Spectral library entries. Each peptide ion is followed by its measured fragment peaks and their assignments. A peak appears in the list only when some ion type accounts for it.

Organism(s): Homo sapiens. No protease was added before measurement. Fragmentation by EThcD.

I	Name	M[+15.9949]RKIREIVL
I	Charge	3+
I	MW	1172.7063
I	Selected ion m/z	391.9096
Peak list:
#1 321.171	692 c2
#2 359.729	882 c5^2
#3 424.250	571 c6^2
#4 449.265	554 c3
#5 472.282	140 b7^2
#6 480.797	169 c7^2
#7 521.814	324 b8^2
#8 530.326	628 c8^2
#9 613.377	562 z5
#10 718.445	176 c5
#11 726.466	408 z6
#12 847.497	319 c6
#13 854.558	1000 z7
#14 1011.667	143 z8+H
Estimated confidence: very high, 99%

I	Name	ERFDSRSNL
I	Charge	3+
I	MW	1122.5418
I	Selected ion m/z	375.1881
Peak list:
#1 303.178	425 c2
#2 404.705	316 c6^2
#3 448.225	431 c7^2
#4 450.246	1000 c3
#5 473.263	237 z4
#6 487.723	175 b8-H2O^2
#7 496.733	355 b8^2
#8 505.245	862 c8^2
#9 565.271	159 c4
#10 652.310	305 c5
#11 808.410	338 c6
#12 822.388	389 z7
#13 895.444	257 c7
Estimated confidence: very high, 99%